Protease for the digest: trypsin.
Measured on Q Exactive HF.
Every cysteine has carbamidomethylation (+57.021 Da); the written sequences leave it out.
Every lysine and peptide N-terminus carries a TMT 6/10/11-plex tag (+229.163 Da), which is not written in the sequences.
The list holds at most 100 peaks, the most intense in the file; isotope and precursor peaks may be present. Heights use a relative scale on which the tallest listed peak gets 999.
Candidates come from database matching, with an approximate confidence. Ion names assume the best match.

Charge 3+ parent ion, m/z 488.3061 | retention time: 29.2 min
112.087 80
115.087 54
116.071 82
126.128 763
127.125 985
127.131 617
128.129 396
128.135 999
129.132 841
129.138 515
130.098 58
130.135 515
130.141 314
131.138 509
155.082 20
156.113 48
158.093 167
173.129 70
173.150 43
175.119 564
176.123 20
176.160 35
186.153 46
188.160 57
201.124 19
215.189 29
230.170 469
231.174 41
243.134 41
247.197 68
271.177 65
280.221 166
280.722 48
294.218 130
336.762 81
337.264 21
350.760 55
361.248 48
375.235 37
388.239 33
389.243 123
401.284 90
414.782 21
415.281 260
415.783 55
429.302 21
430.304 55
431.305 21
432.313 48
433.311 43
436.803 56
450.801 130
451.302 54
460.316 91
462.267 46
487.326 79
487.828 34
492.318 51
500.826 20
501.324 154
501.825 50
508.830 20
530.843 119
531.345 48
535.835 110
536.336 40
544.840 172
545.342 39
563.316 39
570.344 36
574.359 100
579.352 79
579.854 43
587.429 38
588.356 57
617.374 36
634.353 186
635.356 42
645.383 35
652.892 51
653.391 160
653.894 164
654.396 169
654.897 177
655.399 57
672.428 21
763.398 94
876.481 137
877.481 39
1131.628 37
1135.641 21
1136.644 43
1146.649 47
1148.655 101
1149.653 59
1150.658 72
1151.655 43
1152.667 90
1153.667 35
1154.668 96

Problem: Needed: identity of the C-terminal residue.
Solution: Arginine, written R.

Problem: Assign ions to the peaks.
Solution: y1 +R (175.12); y3 +SL (375.24); y4 +S (462.27); y5 +T (563.32); y6 +A (634.35); y7 +E (763.40); y8 +I (876.48); b1 +K (587.43); b1++ (294.22); b2++ +I (350.76); b3++ +E (415.28); b4++ +A (450.80); b5++ +T (501.32); b6++ +S (544.84); b7++ +S (588.36); y1-NH3 (158.09); y2-NH3 (271.18); b5-H2O++ (492.32); b6-H2O++ (535.84); b7-H2O++ (579.35); imm(R-NH3) (112.09); tag ion (230.17); reporter (126.13); reporter (127.13); reporter (127.13); reporter (128.13); reporter (128.14); reporter (129.13); reporter (129.14); reporter (130.14); reporter (130.14); reporter (131.14); y1 isotope (176.12); tag ion isotope (231.17); b3++ isotope (415.78); b4++ isotope (451.30); b5++ isotope (501.83); b6-H2O++ isotope (536.34); b6++ isotope (545.34); b7-H2O++ isotope (579.85); y6 isotope (635.36); y8 isotope (877.48)

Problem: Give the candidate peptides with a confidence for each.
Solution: KIEATSSLR
Confidence in the match: 99%